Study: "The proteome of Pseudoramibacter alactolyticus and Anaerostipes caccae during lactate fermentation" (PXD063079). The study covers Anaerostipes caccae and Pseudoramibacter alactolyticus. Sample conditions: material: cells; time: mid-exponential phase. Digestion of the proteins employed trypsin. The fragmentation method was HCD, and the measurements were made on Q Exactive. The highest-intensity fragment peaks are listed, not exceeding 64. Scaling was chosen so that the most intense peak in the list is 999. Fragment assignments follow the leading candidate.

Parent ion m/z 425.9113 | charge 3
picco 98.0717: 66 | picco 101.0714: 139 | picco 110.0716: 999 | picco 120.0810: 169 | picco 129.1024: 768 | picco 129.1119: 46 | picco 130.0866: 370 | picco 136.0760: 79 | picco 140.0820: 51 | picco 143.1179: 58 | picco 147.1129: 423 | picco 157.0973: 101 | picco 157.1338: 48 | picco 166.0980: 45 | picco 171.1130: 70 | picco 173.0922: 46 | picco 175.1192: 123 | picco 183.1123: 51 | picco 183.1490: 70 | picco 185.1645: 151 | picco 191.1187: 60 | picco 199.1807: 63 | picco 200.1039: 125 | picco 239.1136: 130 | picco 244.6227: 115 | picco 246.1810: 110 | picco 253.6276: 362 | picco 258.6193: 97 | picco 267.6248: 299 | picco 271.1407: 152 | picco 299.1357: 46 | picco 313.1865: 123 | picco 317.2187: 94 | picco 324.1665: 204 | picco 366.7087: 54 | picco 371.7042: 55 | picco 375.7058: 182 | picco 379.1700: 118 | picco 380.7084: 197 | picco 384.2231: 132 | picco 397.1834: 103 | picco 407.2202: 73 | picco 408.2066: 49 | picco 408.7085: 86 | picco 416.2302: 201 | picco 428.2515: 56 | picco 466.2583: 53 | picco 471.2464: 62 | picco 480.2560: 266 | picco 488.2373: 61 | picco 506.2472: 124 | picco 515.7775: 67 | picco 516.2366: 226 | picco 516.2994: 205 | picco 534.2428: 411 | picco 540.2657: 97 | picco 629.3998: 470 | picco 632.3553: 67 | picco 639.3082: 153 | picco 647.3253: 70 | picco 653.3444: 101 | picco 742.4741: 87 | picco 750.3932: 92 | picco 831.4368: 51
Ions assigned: y1 +K at 147.1129 | y2 +V at 246.1810 | y3 +A at 317.2187 | y6 +LAQ at 629.3998 | b2 +HT at 239.1136 | b4 +AS at 397.1834 | b5 +H at 534.2428 | b5 2+ at 267.6248 | b6 +I at 647.3253 | b6 2+ at 324.1665 | b7 2+ +L at 380.7084 | b8 2+ +A at 416.2302 | b9 2+ +Q at 480.2560 | b10 2+ +A at 515.7775 | y1-H2O at 129.1024 | y1-NH3 at 130.0866 | y4-NH3 at 428.2515 | b4-H2O at 379.1700 | b5-H2O at 516.2366 | b5-H2O 2+ at 258.6193 | b7-H2O 2+ at 371.7042 | b8-H2O 2+ at 407.2202 | b9-H2O 2+ at 471.2464 | a5 at 506.2472 | internal AV-CO at 143.1179 | internal AV at 171.1130 | internal TA at 173.0922 | internal AQ at 200.1039 | internal AQA at 271.1407 | internal LAQ at 313.1865 | internal LAQA at 384.2231 | Q immonium at 101.0714 | H immonium at 110.0716
Suggested sequence: HTASHILAQAVK
Est. probability: 99%
PTMs: none
Elemental formula: C56H94N18O16
Share of listed intensity explained: 70%
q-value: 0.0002
From protein: Threonine--tRNA ligase (thrS, B0MD04)
Taxon: Anaerostipes caccae
Observed mass: 1274.712 Da
Order not shown by the fragments: H1-T2, A3-S4